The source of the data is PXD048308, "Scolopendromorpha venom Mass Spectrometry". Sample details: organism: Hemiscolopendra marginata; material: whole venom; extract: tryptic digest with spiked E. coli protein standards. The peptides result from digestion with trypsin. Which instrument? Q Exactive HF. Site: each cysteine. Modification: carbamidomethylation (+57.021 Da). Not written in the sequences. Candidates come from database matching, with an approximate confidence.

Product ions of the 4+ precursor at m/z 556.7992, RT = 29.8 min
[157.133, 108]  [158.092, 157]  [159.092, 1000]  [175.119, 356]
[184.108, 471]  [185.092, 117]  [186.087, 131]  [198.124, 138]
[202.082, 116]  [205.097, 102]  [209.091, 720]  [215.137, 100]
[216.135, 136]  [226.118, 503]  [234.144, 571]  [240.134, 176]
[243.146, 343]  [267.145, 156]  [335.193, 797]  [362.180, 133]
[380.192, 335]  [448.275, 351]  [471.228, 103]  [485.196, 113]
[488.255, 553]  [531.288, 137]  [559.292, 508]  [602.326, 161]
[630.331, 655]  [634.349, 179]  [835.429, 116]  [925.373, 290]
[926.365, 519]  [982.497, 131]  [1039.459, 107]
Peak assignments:
- y2+, 234.144
- y3+, 335.193
- y4+, 448.275
- y5+, 634.349
- y7+, 835.429
- y8+, 982.497
- b2+, 243.146
- y2-H2O+, 216.135
- y3-H2O++, 159.092
- b2-NH3+, 226.118
- int(NA-CO), 158.092
- int(NA), 186.087
- int(SN), 202.082
- int(LT), 215.137
Peptide call: NKQTSNAIKEKFSNWLTSK - 0.90
Mods: none; Elemental formula: C98H158N28O31; Calculated monoisotopic mass: 2223.1648 Da; Mass error: +1.3 ppm; Bonds covered: 7 of 18; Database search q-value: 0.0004; Residues whose order the peaks leave open: N1-K2, Q3-K11, S13-N14, S18-K19
Another precursor seems to contribute: ELHWDDEIAANAQR, charge 3, m/z 556.60; its peaks: y1+ 175.119, b3+ 380.192, y4+ 488.255, y5+ 559.292, y6+ 630.331, b7+ 925.373